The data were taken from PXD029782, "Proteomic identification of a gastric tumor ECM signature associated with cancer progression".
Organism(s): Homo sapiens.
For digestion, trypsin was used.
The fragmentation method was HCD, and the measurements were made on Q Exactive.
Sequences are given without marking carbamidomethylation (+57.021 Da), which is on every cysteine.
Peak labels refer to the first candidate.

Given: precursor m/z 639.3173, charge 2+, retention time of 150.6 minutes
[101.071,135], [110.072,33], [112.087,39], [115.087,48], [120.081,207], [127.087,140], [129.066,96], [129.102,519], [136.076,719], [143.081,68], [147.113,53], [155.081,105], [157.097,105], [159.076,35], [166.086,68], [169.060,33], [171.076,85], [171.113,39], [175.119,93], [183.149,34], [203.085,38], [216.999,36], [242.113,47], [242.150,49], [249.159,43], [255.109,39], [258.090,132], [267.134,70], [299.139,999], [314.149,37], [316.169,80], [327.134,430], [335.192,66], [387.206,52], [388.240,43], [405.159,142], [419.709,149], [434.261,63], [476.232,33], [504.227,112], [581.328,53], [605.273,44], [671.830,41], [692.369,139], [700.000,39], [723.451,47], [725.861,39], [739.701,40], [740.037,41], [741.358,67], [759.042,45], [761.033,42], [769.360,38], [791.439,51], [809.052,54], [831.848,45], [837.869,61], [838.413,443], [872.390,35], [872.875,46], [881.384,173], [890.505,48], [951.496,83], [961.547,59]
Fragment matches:
- 120.081: Imm-F
- 129.102: y1-H2O
- 136.076: Imm-Y
- 147.113: y1
- 258.090: internal-PC
- 299.139: a2
- 327.134: b2
- 335.192: y3
- 405.159: internal-PCF
- 419.709: y7++
- 434.261: y4
- 504.227: internal-PCFV
- 581.328: y5
- 605.273: internal-PCFVT
- 741.358: y6
- 838.413: y7
- 951.496: y8
Peptide: YYLPCFVTSK
Certainty: firm
Formula: C61H88N12O16S
Calculated monoisotopic mass: 1276.6162 Da
Explained intensity: 60%
Cleavages seen: 7 of 9
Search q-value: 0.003
From protein: Metalloproteinase inhibitor 3 (TIMP3, P35625)
Protein positions: 151-160
Termini: one end was not made by the enzyme
Residues the ladder does not order: T8-S9